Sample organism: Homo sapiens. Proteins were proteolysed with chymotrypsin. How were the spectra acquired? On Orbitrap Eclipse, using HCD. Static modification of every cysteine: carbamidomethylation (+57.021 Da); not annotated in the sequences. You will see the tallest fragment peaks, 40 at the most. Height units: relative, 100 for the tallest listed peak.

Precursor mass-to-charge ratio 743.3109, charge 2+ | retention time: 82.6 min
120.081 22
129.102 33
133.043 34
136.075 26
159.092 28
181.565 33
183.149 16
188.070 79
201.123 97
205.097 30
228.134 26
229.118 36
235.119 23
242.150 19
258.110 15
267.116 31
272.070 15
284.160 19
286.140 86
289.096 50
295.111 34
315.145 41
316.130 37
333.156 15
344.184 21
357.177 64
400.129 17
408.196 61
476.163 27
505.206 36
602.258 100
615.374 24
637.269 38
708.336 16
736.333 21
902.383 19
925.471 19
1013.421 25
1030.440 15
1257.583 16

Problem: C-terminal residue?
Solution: Residue: tryptophan (W).

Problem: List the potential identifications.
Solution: M(ox)FINDVEQCQW
Confidence: firm, 99%

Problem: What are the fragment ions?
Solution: 120.081 F immonium, 133.043 C(cam) immonium, 159.092 W immonium, 205.097 y1+, 267.116 a2+, 295.111 b2+, 315.145 y2-H2O+, 316.130 y2-NH3+, 333.156 y2+, 357.177 internal VEQ, 408.196 b3+, 476.163 y3-NH3+, 505.206 b4-NH3+, 637.269 b5+, 708.336 a6+, 736.333 b6+

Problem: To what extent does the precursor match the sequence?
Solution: The error is +0.5 ppm relative to the theoretical m/z of 743.3105.

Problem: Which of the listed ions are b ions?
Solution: b2, b3, b5 and b6.

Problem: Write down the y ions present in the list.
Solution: y1 and y2.

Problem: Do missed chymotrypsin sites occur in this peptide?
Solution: 1, after F2.